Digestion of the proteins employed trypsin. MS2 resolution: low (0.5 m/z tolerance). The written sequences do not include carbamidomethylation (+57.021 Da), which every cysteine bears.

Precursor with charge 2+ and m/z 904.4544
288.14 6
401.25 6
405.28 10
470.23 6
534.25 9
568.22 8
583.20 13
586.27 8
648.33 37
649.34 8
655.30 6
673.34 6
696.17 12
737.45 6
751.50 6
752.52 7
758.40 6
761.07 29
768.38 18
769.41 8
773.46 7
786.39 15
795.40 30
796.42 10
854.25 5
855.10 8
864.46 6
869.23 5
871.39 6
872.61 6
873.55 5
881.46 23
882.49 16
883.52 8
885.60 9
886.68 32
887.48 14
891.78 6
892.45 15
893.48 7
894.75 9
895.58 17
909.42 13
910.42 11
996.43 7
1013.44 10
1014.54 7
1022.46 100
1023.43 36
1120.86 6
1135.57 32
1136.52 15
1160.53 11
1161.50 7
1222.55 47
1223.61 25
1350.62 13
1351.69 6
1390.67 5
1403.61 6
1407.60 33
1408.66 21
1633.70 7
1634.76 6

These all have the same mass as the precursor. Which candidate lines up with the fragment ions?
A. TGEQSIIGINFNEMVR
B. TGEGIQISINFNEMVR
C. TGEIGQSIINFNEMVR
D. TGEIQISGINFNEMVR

The answer is TGEIGQSIINFNEMVR, option C. Matches among the b and y ions: 14 for A, 17 for B, 22 for C and 16 for D.

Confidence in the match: high, 99%
Fragment annotation: 1022.46 [y(8)], 1222.55 [y(10)], 648.33 [y(5)], 1023.43 [y(8) isotope], 1407.60 [y(12)], 1135.57 [y(9)], 795.40 [y(6)], 761.07 [y(13)++], 1223.61 [y(10) isotope], 881.46 [b(9)-H2O], 1408.66 [y(12) isotope], 768.38 [b(8)-H2O], 895.58 [precursor-H2O++], 882.49 [b(9)-H2O isotope], 786.39 [b(8)], 1136.52 [y(9) isotope], 892.45 [y(7)-NH3], 909.42 [y(7)], 1350.62 [y(11)], 1160.53 [b(11)], 405.28 [y(3)], 796.42 [y(6) isotope], 1013.44 [b(10)], 534.25 [y(4)], 586.27 [b(6)], 649.34 [y(5) isotope], 1161.50 [b(11) isotope], 996.43 [b(10)-NH3], 1633.70 [b(15)], 893.48 [y(7)-NH3 isotope], 1014.54 [b(10) isotope], 655.30 [b(7)-H2O], 673.34 [b(7)], 1634.76 [b(15) isotope], 1403.61 [b(13)], 1351.69 [y(11) isotope], 288.14 [b(3)], 401.25 [b(4)], 758.40 [a(8)], 871.39 [a(9)], 1390.67 [y(12)-NH3]